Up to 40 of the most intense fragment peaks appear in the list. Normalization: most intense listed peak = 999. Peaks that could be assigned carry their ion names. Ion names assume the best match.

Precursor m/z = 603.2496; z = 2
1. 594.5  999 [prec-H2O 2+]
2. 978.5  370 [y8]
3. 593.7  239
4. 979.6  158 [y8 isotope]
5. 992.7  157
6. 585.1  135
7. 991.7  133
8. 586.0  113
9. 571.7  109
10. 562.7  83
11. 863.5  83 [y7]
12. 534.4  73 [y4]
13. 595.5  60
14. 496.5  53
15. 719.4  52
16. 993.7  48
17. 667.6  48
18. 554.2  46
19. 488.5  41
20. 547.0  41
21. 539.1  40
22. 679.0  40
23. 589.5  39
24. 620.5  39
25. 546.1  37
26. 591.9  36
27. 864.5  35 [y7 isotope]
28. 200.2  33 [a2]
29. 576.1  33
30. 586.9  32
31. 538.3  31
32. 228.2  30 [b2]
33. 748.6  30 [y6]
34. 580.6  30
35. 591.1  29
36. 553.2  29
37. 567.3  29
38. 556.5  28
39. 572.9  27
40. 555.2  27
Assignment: NLDDDVDDER (prob. 99%)
Mods: none; Chemical formula: C46H72N14O24; Calculated monoisotopic mass: 1204.4844 Da; Matched intensity: 49%; Cleavages seen: 4 of 9; Taxon: Selaginella moellendorffii; Order not shown by the fragments: N1-L2, D5-V6, D7-R10

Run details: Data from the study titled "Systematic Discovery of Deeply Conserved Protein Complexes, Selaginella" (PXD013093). The analysed material came from Selaginella moellendorffii. Sample conditions: run type: fraction series; material: green tissue; extract: native protein extract, size exclusion chromatography; fraction: SEC fraction 04. Digestion enzyme: trypsin. MS instrument: Orbitrap Fusion Lumos. Fragments were measured at unit resolution, so match them within 0.5 m/z.